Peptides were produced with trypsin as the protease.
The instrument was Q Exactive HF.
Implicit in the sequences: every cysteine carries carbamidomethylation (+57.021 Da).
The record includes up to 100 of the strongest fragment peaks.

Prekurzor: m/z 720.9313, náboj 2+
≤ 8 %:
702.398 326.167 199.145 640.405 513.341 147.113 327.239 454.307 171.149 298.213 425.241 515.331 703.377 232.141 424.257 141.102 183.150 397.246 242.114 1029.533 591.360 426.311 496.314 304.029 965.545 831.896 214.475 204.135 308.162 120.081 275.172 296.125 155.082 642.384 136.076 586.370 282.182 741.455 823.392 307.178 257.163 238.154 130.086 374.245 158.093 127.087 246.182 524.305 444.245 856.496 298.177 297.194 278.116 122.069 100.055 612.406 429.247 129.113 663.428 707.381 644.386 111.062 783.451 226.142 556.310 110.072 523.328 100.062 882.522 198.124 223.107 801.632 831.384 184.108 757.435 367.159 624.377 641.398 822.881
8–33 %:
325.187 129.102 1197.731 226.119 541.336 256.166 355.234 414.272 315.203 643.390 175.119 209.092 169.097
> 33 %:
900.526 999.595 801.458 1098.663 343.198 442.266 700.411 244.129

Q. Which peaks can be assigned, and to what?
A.
- 129.113: immonium R
- 158.093: y1-NH3
- 171.149: int(VV-CO)
- 175.119: y1
- 199.145: int(VV)
- 226.119: b2-H2O
- 232.141: y2
- 244.129: b2
- 298.213: int(VVV)
- 315.203: a3
- 325.187: b3-H2O
- 327.239: int(KVV)
- 343.198: b3
- 355.234: int(AGLI)
- 414.272: a4
- 424.257: b4-H2O
- 425.241: b4-NH3
- 442.266: b4
- 513.341: a5
- 515.331: y5
- 523.328: b5-H2O
- 524.305: b5-NH3
- 541.336: b5
- 586.370: y6
- 612.406: a6
- 640.405: b6
- 643.390: y7
- 700.411: y8
- 741.455: b7
- 783.451: y9-H2O
- 801.458: y9
- 882.522: y10-H2O
- 900.526: y10
- 965.545: b11-H2O
- 999.595: y11
- 1098.663: y12
- 1197.731: y13

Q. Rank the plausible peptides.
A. DKVVVVTGGAGLIGR (near certain)

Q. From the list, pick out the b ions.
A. b2, b3, b4, b5, b6 and b7.

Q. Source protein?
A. Flagellin modification protein A (HCBAA847_1173, A0AAI8MMS7), residues 5 to 19.

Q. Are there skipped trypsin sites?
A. Missed cleavage count: 1; located after K2.

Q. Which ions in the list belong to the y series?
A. y1, y2, y5, y6, y7, y8, y9, y10, y11, y12 and y13.